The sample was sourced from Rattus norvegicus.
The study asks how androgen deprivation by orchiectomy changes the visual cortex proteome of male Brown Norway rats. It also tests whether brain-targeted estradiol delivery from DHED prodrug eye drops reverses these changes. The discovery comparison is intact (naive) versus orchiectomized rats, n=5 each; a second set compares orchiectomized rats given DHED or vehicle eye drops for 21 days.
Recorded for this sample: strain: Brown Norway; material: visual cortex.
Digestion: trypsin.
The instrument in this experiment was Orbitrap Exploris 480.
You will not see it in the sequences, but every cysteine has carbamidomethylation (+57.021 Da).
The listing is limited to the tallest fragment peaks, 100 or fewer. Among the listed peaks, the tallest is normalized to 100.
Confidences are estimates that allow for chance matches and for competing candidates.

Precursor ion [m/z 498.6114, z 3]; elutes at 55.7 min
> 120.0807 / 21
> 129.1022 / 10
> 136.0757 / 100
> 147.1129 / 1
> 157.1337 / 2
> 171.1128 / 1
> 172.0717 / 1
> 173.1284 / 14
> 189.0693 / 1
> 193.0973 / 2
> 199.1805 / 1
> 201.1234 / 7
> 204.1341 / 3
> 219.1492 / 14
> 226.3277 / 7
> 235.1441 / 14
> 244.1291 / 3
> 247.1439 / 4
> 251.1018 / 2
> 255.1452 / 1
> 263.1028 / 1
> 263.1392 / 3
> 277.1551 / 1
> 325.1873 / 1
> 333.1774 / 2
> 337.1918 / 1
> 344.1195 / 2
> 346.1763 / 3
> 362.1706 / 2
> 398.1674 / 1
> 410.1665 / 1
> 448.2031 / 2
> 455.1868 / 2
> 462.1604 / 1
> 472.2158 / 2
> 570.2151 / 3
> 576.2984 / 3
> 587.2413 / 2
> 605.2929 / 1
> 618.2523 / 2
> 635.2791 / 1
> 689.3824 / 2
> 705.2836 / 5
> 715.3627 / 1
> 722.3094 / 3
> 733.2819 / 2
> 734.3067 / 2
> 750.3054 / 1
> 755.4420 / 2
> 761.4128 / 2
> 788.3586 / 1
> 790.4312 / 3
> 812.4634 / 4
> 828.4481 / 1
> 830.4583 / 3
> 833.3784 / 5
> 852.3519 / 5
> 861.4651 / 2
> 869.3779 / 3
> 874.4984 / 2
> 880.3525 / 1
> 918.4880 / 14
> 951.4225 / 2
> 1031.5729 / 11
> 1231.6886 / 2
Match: VYSILGATLKDEGK
Est. probability: 0.99
Mods: none; Precursor mass error: -0.9 ppm; Intensity explained: 60%; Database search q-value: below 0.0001; Protein match: WD repeat-containing protein 1 (Wdr1, Q5RKI0); Observed mass: 1492.812 Da; Order not fixed by the main ion series: V1-Y2, S3-I4
Peak assignments: 129.1022 y(1)-H2O, 136.0757 imm(Y), 147.1129 y(1), 171.1128 int. LG, 173.1284 int. SI-CO, 201.1234 int. SI, 204.1341 y(2), 235.1441 a(2), 244.1291 int. KD, 251.1018 int. YS, 263.1392 b(2), 333.1774 y(3), 448.2031 y(4), 576.2984 y(5), 689.3824 y(6), 790.4312 y(7), 861.4651 y(8), 918.4880 y(9), 1031.5729 y(10), 1231.6886 y(12)